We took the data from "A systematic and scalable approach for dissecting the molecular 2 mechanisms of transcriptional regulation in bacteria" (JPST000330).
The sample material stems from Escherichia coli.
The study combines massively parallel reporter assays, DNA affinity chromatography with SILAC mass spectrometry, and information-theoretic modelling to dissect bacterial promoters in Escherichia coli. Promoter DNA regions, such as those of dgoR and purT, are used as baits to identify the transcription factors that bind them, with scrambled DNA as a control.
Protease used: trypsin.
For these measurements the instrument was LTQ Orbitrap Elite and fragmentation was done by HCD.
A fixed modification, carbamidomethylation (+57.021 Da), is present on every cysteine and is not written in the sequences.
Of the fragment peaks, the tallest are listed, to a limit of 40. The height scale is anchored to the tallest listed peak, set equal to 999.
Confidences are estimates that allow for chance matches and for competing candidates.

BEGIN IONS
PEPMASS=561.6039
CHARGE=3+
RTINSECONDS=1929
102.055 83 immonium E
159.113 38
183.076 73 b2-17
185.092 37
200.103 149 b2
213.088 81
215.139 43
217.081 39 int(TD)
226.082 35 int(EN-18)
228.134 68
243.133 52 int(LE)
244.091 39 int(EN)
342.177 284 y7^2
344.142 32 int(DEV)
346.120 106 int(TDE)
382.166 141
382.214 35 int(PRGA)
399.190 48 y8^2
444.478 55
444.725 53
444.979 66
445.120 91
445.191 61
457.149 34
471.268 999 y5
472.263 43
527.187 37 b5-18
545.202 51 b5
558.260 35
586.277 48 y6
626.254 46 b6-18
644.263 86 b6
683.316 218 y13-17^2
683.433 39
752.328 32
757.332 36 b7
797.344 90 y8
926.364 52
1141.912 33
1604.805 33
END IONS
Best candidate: AQTDEVLENPDPRGAA
Estimated confidence: 0.90
Precursor mass error: -0.5 ppm | Species: Escherichia coli | Precursor neutral mass: 1681.790 Da